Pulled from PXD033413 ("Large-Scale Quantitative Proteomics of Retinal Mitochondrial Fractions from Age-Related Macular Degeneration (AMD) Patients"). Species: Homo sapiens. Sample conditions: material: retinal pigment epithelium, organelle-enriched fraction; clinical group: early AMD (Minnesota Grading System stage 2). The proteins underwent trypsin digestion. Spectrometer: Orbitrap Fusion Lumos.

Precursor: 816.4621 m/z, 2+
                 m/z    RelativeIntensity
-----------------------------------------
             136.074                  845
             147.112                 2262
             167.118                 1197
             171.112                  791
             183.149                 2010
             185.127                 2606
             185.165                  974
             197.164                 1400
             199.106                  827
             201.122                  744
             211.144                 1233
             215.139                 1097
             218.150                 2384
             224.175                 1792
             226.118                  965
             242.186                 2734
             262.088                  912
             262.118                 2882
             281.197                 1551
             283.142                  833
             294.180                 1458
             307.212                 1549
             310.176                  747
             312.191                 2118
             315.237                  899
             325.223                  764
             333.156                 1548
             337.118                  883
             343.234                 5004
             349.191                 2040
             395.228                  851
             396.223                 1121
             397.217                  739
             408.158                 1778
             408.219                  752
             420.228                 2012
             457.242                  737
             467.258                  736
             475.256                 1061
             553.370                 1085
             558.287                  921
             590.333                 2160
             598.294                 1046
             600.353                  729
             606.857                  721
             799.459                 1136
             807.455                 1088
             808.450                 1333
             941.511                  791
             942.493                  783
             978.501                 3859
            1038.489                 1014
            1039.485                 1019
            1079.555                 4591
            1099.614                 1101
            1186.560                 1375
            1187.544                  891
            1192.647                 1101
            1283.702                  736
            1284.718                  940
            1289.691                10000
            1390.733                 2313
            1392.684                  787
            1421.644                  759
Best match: KLTPITYPQGLAMAK (99%)
Modified residues: none; Chemical formula: C75H126N18O20S; Theoretical neutral mass: 1630.9116 Da; Error: -1.2 ppm; Intensity explained: 68%; Cleavages seen: 12 of 14; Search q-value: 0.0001; Observed mass: 1630.910 Da
Annotated peaks: 136.07 -> Y immonium, 147.11 -> y1, 171.11 -> internal GL, 183.15 -> internal PI-CO, 185.13 -> internal LA, 199.11 -> internal TP, 201.12 -> y2-NH3, 211.14 -> internal PI, 215.14 -> internal LT, 218.15 -> y2, 224.18 -> b2-H2O, 226.12 -> internal PQ, 242.19 -> b2, 283.14 -> internal PQG, 294.18 -> internal LTP-H2O, 312.19 -> internal LTP, 315.24 -> a3, 325.22 -> b3-H2O, 343.23 -> b3, 349.19 -> y3, 396.22 -> internal PQGL, 408.22 -> y8++, 420.23 -> y4, 467.26 -> internal PQGLA, 475.26 -> internal PITY, 553.37 -> b5, 590.33 -> y6, 606.86 -> b11++, 807.46 -> precursor-H2O++, 978.50 -> y9, 1079.56 -> y10, 1099.61 -> b10, 1192.65 -> y11, 1289.69 -> y12, 1390.73 -> y13